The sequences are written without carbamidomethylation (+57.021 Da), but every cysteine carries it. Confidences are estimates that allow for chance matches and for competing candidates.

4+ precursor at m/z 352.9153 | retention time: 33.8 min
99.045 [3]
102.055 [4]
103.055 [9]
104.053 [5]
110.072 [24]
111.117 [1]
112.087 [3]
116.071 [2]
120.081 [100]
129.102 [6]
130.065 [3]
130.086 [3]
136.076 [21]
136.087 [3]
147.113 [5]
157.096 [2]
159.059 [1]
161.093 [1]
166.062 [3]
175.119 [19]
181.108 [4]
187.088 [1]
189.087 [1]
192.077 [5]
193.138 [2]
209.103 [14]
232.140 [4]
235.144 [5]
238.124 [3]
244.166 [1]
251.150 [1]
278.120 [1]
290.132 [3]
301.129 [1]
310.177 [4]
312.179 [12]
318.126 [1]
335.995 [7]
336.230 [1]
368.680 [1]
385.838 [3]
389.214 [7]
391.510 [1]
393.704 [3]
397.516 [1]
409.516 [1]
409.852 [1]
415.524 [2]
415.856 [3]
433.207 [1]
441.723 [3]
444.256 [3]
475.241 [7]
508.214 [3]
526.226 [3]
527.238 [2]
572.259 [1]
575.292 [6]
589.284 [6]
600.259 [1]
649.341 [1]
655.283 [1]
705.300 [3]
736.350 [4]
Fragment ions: 120.081 -> immonium F, 110.072 -> immonium H, 136.076 -> immonium Y, 175.119 -> y1, 209.103 -> int. AH, 312.179 -> y2, 475.241 -> y3, 589.284 -> y4, 102.055 -> immonium E, 181.108 -> int. AH-CO, 736.350 -> y5, 238.124 -> y3 2+, 112.087 -> immonium R-NH3, 527.238 -> y8 2+, 161.093 -> int. TS-CO, 368.680 -> y5 2+, 397.516 -> y9 3+, 655.283 -> b6-H2O, 301.129 -> int. YH, 572.259 -> y4-NH3, 189.087 -> int. TS
Proposed peptides: {"FAHTSEFNYHR": 0.99}
Modified residues: none | Elemental formula: C64H85N19O18 | Theoretical neutral mass: 1407.6320 Da | Precursor error: +0.1 ppm | Protein's organism: Homo sapiens | Observed mass: 1407.632 Da | Order taken from the database: F1-A2, T4-E6

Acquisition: The analysed material came from Homo sapiens. Experimental condition: strain: COLO320. The proteins had been digested by trypsin. Fragmentation = HCD.